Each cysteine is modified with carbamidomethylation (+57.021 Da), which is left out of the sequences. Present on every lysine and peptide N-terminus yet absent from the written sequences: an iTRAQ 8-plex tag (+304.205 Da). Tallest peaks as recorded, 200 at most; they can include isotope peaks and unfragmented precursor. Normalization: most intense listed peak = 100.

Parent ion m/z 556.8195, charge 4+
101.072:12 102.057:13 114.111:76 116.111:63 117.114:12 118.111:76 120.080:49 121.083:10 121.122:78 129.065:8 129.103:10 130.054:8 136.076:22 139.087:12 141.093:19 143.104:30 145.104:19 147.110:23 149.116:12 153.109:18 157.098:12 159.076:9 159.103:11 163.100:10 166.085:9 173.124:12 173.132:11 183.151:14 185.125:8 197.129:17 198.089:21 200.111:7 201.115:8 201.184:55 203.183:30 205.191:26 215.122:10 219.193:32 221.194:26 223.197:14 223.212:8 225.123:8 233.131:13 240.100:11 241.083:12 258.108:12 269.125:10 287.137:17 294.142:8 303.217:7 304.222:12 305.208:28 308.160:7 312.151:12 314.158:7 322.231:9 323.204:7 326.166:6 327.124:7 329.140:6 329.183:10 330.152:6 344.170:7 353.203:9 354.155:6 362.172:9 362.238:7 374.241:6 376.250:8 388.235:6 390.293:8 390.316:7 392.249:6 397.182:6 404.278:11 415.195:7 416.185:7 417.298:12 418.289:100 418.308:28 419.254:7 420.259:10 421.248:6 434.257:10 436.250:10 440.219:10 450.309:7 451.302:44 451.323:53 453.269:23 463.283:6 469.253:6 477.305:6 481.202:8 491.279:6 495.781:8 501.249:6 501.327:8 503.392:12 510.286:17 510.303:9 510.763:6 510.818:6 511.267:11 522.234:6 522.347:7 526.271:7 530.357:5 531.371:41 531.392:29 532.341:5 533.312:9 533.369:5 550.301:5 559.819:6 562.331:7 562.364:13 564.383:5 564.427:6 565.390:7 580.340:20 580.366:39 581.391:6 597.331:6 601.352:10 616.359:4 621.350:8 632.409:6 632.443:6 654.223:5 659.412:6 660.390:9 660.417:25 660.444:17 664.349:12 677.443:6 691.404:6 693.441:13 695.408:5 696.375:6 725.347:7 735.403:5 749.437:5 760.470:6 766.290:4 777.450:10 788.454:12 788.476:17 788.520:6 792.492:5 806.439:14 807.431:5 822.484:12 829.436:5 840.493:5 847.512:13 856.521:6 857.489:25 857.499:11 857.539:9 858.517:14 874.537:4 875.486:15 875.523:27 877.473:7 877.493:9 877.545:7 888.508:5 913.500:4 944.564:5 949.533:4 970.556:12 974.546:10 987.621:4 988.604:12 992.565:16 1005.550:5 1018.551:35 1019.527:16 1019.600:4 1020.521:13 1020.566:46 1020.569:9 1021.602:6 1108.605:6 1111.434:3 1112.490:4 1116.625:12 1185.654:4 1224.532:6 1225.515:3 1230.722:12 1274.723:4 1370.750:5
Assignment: LLEQSIQSAQEIEK
Estimated probability: 99%
Lower-ranked matches: none in contention
PTMs: only the fixed ones
Chemical formula: C83[13C]14H166N24[15N]2O32
Mass error: -3.7 ppm
Cleavages seen: 12 of 13
Order not fixed by the main ion series: S8-A9
Assignments: 451.32 (y1+ +K), 580.37 (y2+ +E), 693.44 (y3+ +I), 822.48 (y4+ +E), 1108.61 (y7+ +SAQ), 418.29 (b1+ +L), 531.37 (b2+ +L), 660.42 (b3+ +E), 788.48 (b4+ +Q), 875.52 (b5+ +S), 988.60 (b6+ +I), 1274.72 (b9+ +QSA), 857.50 (b5-H2O+), 1185.65 (b8-H2O+), 390.29 (a1+), 503.39 (a2+), 847.51 (a5+), 329.18 (int(QSI)), 101.07 (imm. Q), 114.11 (tag reporter), 116.11 (tag reporter), 117.11 (tag reporter), 118.11 (tag reporter), 121.12 (tag reporter)

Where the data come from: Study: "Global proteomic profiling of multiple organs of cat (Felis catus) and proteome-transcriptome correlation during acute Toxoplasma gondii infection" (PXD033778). Sample species: Felis catus. Digestion protease: trypsin. The mass spectrometer used for acquisition was TripleTOF 5600.